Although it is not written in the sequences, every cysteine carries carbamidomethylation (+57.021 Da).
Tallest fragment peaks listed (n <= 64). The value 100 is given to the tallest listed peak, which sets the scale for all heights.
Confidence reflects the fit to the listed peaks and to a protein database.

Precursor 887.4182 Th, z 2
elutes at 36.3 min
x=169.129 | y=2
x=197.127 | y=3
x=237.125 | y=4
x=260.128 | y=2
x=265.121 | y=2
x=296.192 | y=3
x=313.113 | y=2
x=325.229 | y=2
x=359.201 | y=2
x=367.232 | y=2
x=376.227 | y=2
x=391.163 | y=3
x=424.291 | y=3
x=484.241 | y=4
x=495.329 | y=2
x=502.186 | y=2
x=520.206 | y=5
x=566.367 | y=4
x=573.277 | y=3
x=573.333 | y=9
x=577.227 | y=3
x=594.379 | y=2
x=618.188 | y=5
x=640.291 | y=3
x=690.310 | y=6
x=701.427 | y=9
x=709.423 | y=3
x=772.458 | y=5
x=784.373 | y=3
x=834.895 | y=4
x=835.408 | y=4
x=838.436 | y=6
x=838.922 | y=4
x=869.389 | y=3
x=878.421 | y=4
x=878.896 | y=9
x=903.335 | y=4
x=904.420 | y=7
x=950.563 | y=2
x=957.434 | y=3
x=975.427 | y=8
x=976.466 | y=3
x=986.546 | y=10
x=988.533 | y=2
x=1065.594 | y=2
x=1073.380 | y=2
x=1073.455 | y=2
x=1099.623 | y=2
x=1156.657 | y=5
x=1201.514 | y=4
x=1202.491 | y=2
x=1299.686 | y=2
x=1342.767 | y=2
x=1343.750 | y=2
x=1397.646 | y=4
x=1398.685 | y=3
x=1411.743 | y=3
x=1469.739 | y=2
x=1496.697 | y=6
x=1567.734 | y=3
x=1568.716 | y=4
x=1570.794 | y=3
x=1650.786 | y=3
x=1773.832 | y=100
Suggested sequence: TYS[+79.9663]GEGLDVAKPVVATS [highly likely] or T[+79.9663]YSGEGLDVAKPVVATS [less likely]
Calculated mass: 1772.8234 Da; Error: -0.9 ppm; Intensity explained: 76%; Bond coverage: 11 of 16; Precursor neutral mass: 1772.822 Da
Ion assignments under the best match: 573.333 = y6; 701.427 = y7; 772.458 = y8; 986.546 = y10; 1099.623 = y11; 1156.657 = y12; 265.121 = b2; 618.188 = b5; 1201.514 = b11; 1397.646 = b13; 1496.697 = b14; 1567.734 = b15; 784.373 = b15(2+); 834.895 = b16(2+); 260.128 = y3-H2O; 1411.743 = y15-H3PO4; 391.163 = b4-H3PO4; 520.206 = b5-H3PO4; 577.227 = b6-H3PO4; 690.310 = b7-H3PO4; 904.420 = b9-H3PO4; 975.427 = b10-H3PO4; 1469.739 = b15-H3PO4; 1570.794 = b16-H3PO4; 1650.786 = b16-H2O; 237.125 = a2; 838.436 = p-H3PO4(2+); 878.421 = p-H2O(2+); 878.896 = p-NH3(2+); 1773.832 = p; 197.127 = internal PV; 367.232 = internal PVVA; 424.291 = internal KPVV

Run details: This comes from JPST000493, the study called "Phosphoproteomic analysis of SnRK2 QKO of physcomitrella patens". The sample: organism: Physcomitrella patens. The enzyme used for digestion was trypsin. The spectra were recorded on TripleTOF 5600.